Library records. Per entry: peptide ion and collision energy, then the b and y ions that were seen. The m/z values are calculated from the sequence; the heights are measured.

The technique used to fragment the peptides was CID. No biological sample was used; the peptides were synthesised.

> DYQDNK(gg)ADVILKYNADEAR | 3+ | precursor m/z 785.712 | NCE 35
838.369/100 "y7"
917.476/73 "y15++"
974.990/70 "y16++"
739.386/68 "y13++"
966.464/66 "y8"
646.354/37 "y11++"
675.306/37 "y6"
1039.019/37 "y17++"
860.455/31 "y14++"
540.278/25 "y9++"
596.820/24 "y10++"
483.736/22 "y8++"
375.199/20 "y3"
703.867/18 "y12++"
1079.548/18 "y9"
561.263/15 "y5"
636.226/15 "b5"
1064.428/15 "b8"
246.156/13 "y2"
1163.496/12 "b9"
1276.580/12 "b10"
1389.664/11 "b11"
490.226/9 "y4"
522.183/9 "b4"
638.794/9 "b10++"
759.383/9 "b12++"
840.915/9 "b13++"
878.364/9 "b6"
949.401/9 "b7"
933.455/8 "b15++"
582.252/7 "b9++"
695.336/7 "b11++"
279.098/6 "b2"
407.156/6 "b3"
990.969/6 "b16++"
1055.490/5 "b17++"
1192.632/5 "y10"
338.156/4 "y6++"
475.204/3 "b7++"
897.936/3 "b14++"
245.616/2 "y4++"
419.688/2 "y7++"
532.718/2 "b8++"
1291.700/2 "y11"
1406.727/2 "y12"
439.686/1 "b6++"
1091.008/1 "b18++"
1120.551/1 "y18++"
1477.765/1 "y13"

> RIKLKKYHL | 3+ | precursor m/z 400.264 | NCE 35
534.345/100 "b8++"
320.237/29 "b5++"
560.319/14 "y4"
344.711/10 "y5++"
511.371/10 "b4"
132.102/7 "y1"
384.284/7 "b6++"
432.224/7 "y3"
256.189/5 "b4++"
269.161/5 "y2"
270.192/5 "b2"
465.816/5 "b7++"
639.466/5 "b5"
688.414/5 "y5"

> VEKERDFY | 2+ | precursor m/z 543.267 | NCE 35
429.211/100 "y6++"
857.415/49 "y6"
757.384/43 "b6"
729.320/37 "y5"
493.733/32 "y7++"
329.150/29 "y2"
452.730/26 "b7++"
229.118/16 "b2"
600.278/14 "y4"
379.196/12 "b6++"
182.081/6 "y1"
486.256/6 "b4"
904.452/6 "b7"
986.458/5 "y7"
444.177/4 "y3"
642.357/4 "b5"
357.213/2 "b3"
321.682/1 "b5++"

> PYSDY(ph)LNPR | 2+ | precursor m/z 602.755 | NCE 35
944.387/100 "y7"
742.328/40 "y5"
463.182/28 "b4"
857.355/19 "y6"
261.123/18 "b2"
272.172/18 "y2"
554.229/17 "y8++"
472.697/13 "y7++"
933.339/13 "b7"
1107.451/11 "y8"
386.215/10 "y3"
499.299/10 "y4"
348.155/7 "b3"
819.296/6 "b6"
706.212/4 "b5"
1030.392/1 "b8"

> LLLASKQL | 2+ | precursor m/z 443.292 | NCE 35
659.409/100 "y6"
227.175/53 "b2"
546.325/34 "y5"
330.208/22 "y6++"
475.287/20 "y4"
340.259/16 "b3"
754.482/16 "b7"
411.297/13 "b4"
377.745/10 "b7++"
626.424/8 "b6"
388.255/4 "y3"
498.329/4 "b5"
260.160/3 "y2"
132.102/2 "y1"
386.750/2 "y7++"
772.493/2 "y7"

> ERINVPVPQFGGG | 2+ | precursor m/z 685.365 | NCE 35
562.262/100 "y6"
808.468/100 "b7"
758.383/43 "y8"
612.346/39 "b5"
590.827/16 "b10++"
619.338/11 "b11++"
647.849/11 "b12++"
1033.579/7 "b9"
857.452/4 "y9"
337.151/3 "y4"
513.278/3 "b4"
661.330/3 "y7"
971.495/2 "y10"
1084.579/2 "y11"
709.399/1 "b6"
905.520/1 "b8"

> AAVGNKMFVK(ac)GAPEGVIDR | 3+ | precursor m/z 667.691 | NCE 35
785.415/100 "y7"
608.829/86 "b12++"
393.211/32 "y7++"
913.474/32 "y9"
544.800/23 "b10++"
880.462/21 "y16++"
1216.651/16 "b12"
542.293/15 "y10++"
559.320/14 "y5"
573.310/14 "b11++"
929.996/11 "y17++"
856.452/9 "y8"
918.487/9 "b9"
799.922/8 "b16++"
913.977/8 "b18++"
591.828/7 "y11++"
403.230/5 "y3"
428.730/5 "y8++"
819.418/5 "b8"
721.877/4 "b14++"
851.951/4 "y15++"
1088.592/4 "b10"
457.241/3 "y9++"
502.298/3 "y4"
541.309/3 "b6"
688.362/3 "y6"
730.882/3 "y13++"
1083.579/3 "y10"
290.146/2 "y2"
299.171/2 "b4"
413.214/2 "b5"
657.355/2 "b13++"
750.387/2 "b15++"
794.929/2 "y14++"
1145.614/2 "b11"
242.150/1 "b3"

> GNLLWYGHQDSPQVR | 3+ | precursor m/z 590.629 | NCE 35
686.823/100 "y11++"
743.365/64 "y12++"
799.907/18 "y13++"
285.156/13 "b3"
398.240/11 "b4"
512.252/11 "y9++"
483.741/5 "y8++"
499.299/5 "y4"
584.319/5 "b5"
636.294/5 "b11++"
701.358/3 "y6"
747.382/3 "b6"
172.072/2 "b2"
586.331/2 "y5"
829.416/2 "y7"
748.849/1 "b13++"

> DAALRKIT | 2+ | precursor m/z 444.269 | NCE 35
384.740/100 "b7++"
386.756/81 "y7++"
371.193/52 "b4"
351.237/28 "y6++"
655.389/27 "b6"
187.071/16 "b2"
361.245/11 "y3"
701.467/10 "y6"
258.108/8 "b3"
630.430/8 "y5"
517.346/7 "y4"
233.150/6 "y2"
768.473/6 "b7"
315.719/3 "y5++"
259.176/1 "y4++"
527.294/1 "b5"

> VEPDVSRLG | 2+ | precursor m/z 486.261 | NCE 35
372.206/100 "y7++"
743.405/39 "y7"
229.118/17 "b2"
448.745/5 "b8++"
432.257/2 "y4"
540.266/1 "b5"
783.400/1 "b7"

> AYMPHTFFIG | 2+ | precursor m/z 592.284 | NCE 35
554.768/100 "b9++"
818.420/30 "y7"
995.444/30 "b8"
949.460/19 "y8"
475.234/15 "y8++"
498.226/14 "b8++"
235.108/11 "b2"
366.148/9 "b3"
189.123/7 "y2"
556.765/7 "y9++"
483.260/5 "y4"
848.376/4 "b7"
600.260/2 "b5"
701.308/2 "b6"
336.192/1 "y3"
721.367/1 "y6"